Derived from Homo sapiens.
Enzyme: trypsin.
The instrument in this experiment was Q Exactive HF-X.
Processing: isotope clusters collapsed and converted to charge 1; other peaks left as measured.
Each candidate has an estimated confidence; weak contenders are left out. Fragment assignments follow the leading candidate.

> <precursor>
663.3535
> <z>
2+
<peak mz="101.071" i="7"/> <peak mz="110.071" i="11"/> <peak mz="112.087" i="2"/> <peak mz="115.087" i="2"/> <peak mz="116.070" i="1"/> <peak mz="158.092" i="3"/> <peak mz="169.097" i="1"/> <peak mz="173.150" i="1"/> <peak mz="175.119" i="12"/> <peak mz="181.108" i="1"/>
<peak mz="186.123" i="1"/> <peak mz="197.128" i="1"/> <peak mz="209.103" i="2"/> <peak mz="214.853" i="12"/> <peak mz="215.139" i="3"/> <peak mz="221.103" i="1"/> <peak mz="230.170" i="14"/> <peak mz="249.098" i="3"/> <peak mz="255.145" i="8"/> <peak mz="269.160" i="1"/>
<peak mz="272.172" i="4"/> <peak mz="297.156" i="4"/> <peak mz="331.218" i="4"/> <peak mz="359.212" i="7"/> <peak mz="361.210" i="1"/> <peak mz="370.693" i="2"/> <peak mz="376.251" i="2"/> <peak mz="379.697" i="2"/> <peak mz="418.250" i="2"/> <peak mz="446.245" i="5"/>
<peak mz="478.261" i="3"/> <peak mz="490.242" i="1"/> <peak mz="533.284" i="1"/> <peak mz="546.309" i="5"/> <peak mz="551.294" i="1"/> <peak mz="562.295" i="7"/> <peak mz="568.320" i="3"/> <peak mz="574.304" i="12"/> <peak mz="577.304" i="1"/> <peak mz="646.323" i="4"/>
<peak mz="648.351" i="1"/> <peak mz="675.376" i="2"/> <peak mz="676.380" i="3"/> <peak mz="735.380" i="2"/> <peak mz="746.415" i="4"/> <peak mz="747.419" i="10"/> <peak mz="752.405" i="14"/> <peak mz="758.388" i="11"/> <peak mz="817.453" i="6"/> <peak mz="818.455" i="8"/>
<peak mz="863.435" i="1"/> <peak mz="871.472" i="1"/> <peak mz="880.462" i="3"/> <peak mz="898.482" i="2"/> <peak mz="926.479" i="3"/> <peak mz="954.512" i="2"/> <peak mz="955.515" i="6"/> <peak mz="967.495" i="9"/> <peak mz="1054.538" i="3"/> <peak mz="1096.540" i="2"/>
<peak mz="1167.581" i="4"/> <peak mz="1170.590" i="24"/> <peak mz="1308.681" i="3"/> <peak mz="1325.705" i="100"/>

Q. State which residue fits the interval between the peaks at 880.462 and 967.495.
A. gap=87.033; residue=serine (S); residue mass=87.032

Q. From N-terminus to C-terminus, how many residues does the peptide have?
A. The peptide is 10 residues long.

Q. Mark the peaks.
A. 101.071: imm(Q) | 112.087: imm(R-NH3) | 158.092: y1-NH3 | 175.119: y1 | 230.170: cleaved tag | 255.145: y2-NH3 | 272.172: y2 | 297.156: internal-PAQ | 331.218: a1 | 359.212: b1 | 418.250: a2 | 446.245: b2 | 546.309: a3 | 551.294: y5-NH3 | 568.320: y5 | 574.304: b3 | 735.380: y7-NH3 | 752.405: y7 | 758.388: b5 | 863.435: y8-NH3 | 880.462: y8 | 898.482: a7 | 926.479: b7 | 967.495: y9 | 1054.538: b8 | 1325.705: parent

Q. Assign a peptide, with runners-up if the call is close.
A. [TMT6plex]-ESQPSPAQPR (confidence 99%)

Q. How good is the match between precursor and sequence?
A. Error in ppm: -1.0 (calculated m/z 663.3542).

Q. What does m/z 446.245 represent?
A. The signal at m/z 446.245 is annotated b2: the first 2 residues (ES), charge 1+.